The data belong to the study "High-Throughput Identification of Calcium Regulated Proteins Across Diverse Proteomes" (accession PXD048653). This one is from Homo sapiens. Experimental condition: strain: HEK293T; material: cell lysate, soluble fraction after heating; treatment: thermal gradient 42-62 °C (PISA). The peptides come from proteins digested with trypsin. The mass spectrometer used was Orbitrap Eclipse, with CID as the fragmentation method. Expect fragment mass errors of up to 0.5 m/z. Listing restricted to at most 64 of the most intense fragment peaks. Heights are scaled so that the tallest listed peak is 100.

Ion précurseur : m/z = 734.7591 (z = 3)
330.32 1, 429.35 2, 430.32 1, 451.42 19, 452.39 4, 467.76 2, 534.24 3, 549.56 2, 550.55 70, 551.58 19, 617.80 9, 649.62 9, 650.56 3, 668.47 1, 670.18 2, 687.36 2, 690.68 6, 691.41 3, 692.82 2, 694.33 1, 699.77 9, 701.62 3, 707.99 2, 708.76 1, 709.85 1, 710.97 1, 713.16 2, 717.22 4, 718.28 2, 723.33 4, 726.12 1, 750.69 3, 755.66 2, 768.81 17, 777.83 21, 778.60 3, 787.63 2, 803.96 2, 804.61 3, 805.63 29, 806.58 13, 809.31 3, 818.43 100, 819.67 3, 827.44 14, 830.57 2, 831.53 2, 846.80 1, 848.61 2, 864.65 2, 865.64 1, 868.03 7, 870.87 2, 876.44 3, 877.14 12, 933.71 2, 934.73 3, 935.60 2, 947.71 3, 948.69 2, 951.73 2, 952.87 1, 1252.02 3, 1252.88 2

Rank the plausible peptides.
{"(tmtpro)-VNTSVPYSVSNTVVK(tmtpro)": "99%"}

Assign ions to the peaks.
818.43 is b(13)-18^2; 550.55 is y(2); 805.63 is b(5); 777.83 is b(12)^2; 451.42 is y(1); 551.58 is y(2) M+1; 768.81 is b(12)-18^2; 827.44 is b(13)^2; 806.58 is b(5) M+1; 649.62 is y(3); 699.77 is y(10)^2; 617.80 is b(9)-18^2; 690.68 is y(10)-18^2; 452.39 is y(1) M+1; 650.56 is y(3) M+1; 934.73 is y(6)-17; 750.69 is y(4); 787.63 is b(5)-18; 951.73 is y(6); 670.18 is b(10)^2; 935.60 is y(6)-17 M+1; 952.87 is y(6) M+1